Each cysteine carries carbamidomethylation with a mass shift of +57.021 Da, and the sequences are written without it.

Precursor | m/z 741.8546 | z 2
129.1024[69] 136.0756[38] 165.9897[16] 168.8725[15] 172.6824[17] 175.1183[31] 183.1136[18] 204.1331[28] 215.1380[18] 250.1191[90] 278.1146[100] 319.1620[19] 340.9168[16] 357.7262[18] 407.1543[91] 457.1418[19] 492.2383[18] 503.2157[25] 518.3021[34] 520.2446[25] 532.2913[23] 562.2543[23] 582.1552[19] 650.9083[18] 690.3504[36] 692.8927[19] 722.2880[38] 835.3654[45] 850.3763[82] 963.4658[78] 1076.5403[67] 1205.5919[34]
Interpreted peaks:
ion	m/z
b2	278.1146
b3	407.1543
a2	250.1191
b7	850.3763
y8	963.4658
y1-H2O	129.1024
y9	1076.5403
Imm-Y	136.0756
y6	690.3504
y10	1205.5919
y4	518.3021
b4	520.2446
b4-NH3	503.2157
Possible peptides:
1. NYELLCGDNTRK, 99%
Mods: only the fixed ones | Chemical formula: C61H99N19O22S | Calculated mass: 1481.6933 Da | Error: +0.9 ppm | Intensity explained: 65% | Bond coverage: 6 of 11 | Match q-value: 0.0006 | Organism: Bos taurus | Precursor neutral mass: 1481.695 Da | Stretches of unproven order: N1-Y2, L5-C6, N9-K12

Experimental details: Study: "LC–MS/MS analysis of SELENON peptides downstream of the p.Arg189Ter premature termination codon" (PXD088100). Organism(s): Homo sapiens. The study tests whether the SELENON p.Arg189Ter nonsense variant undergoes translational readthrough by looking for peptides downstream of the premature stop codon. HEK293 cells expressing wild-type or R189* SELENON, grown with sodium selenite, were analysed as whole-cell lysates and as FLAG immunoprecipitates, one run each. Experimental condition: strain: HEK293; material: cultured cells; genotype: expressing wild-type SELENON (FLAG-tagged); treatment: sodium selenite; dose: 1 µM; extract: FLAG immunoprecipitation, gel-separated. The proteins underwent trypsin digestion. Setup: Q Exactive, HCD.